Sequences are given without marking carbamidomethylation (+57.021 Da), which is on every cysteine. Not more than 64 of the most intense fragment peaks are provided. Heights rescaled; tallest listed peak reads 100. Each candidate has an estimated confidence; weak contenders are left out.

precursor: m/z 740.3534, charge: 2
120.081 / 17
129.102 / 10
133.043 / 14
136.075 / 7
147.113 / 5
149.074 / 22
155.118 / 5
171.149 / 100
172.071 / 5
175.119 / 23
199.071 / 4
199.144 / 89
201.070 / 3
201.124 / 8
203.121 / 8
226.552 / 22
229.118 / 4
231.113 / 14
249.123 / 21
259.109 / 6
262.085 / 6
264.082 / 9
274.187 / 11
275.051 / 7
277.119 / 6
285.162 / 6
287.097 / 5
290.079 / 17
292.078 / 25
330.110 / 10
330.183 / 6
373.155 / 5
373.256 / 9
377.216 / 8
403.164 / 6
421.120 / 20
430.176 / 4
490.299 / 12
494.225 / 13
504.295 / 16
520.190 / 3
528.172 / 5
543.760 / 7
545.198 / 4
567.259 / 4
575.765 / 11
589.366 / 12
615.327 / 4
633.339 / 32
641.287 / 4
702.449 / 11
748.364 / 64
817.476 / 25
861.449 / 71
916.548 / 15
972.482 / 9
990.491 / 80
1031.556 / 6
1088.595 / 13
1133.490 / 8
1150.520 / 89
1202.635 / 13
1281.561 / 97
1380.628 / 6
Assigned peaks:
133.043  imm(C(cam))
171.149  a2+
175.119  y1+
199.144  b2+
201.124  internal ID-CO
229.118  internal ID
262.085  internal CE-CO
264.082  internal MC-CO
274.187  y2+
290.079  internal CE
292.078  internal MC
330.183  b3+
373.256  y3+
403.164  internal CEI
421.120  internal MCE
504.295  y4+
520.190  internal VMCE
575.765  y9++
615.327  y5-H2O+
633.339  y5+
641.287  y10++
748.364  y6+
861.449  y7+
972.482  y8-H2O+
990.491  y8+
1133.490  y9-NH3+
1150.520  y9+
1281.561  y10+
1380.628  y11+
First choice: VVMCEIDEMVVR, confident, 99%
Calculated mass: 1478.6931 Da
Explained intensity: 71%
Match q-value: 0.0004
Source protein: Polyamine aminopropyltransferase (speE, H9UE58)
Residues: 112-123

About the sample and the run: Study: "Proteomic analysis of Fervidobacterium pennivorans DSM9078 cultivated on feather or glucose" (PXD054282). Sampled organism(s): Fervidobacterium pennivorans DSM 9078. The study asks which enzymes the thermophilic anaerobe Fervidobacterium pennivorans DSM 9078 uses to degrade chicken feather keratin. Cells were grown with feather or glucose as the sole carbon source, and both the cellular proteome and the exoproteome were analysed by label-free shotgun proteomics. Sample details: strain: DSM 9078; genome: CP003260. For digestion, trypsin was used. These spectra were measured on Orbitrap Exploris 480.